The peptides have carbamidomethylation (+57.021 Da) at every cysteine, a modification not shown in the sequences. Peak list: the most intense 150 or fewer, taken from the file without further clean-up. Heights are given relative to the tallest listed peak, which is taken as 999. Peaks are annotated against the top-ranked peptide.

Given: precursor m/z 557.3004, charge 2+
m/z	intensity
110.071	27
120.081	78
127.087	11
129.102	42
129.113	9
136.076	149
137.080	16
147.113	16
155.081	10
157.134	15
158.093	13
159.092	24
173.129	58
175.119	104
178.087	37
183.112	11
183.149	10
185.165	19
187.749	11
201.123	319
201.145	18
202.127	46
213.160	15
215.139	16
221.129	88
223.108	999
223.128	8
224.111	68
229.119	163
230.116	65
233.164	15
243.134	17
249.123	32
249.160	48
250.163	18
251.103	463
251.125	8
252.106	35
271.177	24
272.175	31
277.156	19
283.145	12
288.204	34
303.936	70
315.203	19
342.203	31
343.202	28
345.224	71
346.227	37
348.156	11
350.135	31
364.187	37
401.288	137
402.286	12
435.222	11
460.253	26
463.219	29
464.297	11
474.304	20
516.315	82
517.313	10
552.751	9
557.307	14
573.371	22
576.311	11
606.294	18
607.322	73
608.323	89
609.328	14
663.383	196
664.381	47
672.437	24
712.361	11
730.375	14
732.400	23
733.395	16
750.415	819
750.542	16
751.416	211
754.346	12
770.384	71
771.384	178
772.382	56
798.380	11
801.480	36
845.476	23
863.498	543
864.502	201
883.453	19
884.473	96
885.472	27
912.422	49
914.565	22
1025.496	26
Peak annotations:
* 175.119 = y1 +R
* 288.204 = y2 +L
* 401.288 = y3 +I
* 516.315 = y4 +D
* 663.383 = y5 +F
* 750.415 = y6 +S
* 863.498 = y7 +I
* 251.103 = b2 +SY
* 364.187 = b3 +I
* 158.093 = y1-NH3
* 271.177 = y2-NH3
* 732.400 = y6-H2O
* 733.395 = y6-NH3
* 223.108 = a2
* 229.119 = int DI
* 249.160 = int YI-CO
* 277.156 = int YI
* 342.203 = int DIL
* 350.135 = int SFD
* 463.219 = int ISFD
* 120.081 = immonium F
* 129.113 = immonium R
* 136.076 = immonium Y
* 137.080 = immonium Y+i
* 224.111 = a2+i
* 250.163 = int YI-CO+i
* 252.106 = b2+i
* 664.381 = y5+i
* 751.416 = y6+i
* 864.502 = y7+i
Call: SYISFDILR
Certainty: 0.99
Elemental formula: C52H80N12O15
Error: -0.3 ppm
Explained intensity: 67%
Cleavages seen: 7 of 8
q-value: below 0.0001
Species: Mus musculus
Order taken from the database: S1-Y2
Apparently also in the isolation window: SLLEVVVLSR/2 at m/z 557.85, with b2 201.123, y4 474.304, y5 573.371, y6 672.437, y7 801.480, y8 914.565

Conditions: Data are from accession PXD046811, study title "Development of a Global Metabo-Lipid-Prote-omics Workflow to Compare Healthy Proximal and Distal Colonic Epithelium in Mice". Biological source: Mus musculus. Recorded for this sample: genotype: wild type; health: healthy. The digest was prepared with trypsin. Peptides were fragmented with HCD and the spectra were recorded on Q Exactive HF-X.